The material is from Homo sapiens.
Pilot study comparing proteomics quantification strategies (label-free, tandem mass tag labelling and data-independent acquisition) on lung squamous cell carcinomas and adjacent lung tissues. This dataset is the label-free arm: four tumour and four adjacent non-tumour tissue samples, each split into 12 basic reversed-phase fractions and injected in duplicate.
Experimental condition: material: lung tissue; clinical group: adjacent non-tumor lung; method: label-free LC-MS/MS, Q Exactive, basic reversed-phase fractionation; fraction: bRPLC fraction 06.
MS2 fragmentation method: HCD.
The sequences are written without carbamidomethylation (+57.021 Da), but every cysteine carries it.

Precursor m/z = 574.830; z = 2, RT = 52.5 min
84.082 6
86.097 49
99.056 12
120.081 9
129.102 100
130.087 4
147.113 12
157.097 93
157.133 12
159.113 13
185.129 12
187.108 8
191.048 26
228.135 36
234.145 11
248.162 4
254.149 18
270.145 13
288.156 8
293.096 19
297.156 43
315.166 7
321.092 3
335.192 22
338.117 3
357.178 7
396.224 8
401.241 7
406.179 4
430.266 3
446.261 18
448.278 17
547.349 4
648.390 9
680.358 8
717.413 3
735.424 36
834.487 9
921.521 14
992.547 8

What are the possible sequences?
[Carbamyl]-LASVSTVLTSK (confidence 0.99)

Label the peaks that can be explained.
84.082 is imm(K-NH3), 86.097 is imm(L/I), 129.102 is a1, 130.087 is y1-NH3, 147.113 is y1, 157.097 is b1, 159.113 is SV-CO internal, 187.108 is SV internal, 228.135 is b2, 234.145 is y2, 270.145 is VST-H2O internal, 288.156 is VST internal, 297.156 is b3-H2O, 315.166 is b3, 335.192 is y3, 396.224 is b4-H2O, 401.241 is STVL internal, 430.266 is y4-H2O, 448.278 is y4, 547.349 is y5, 648.390 is y6, 717.413 is y7-H2O, 735.424 is y7, 834.487 is y8, 921.521 is y9

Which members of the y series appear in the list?
y1, y2, y3, y4, y5, y6, y7, y8 and y9.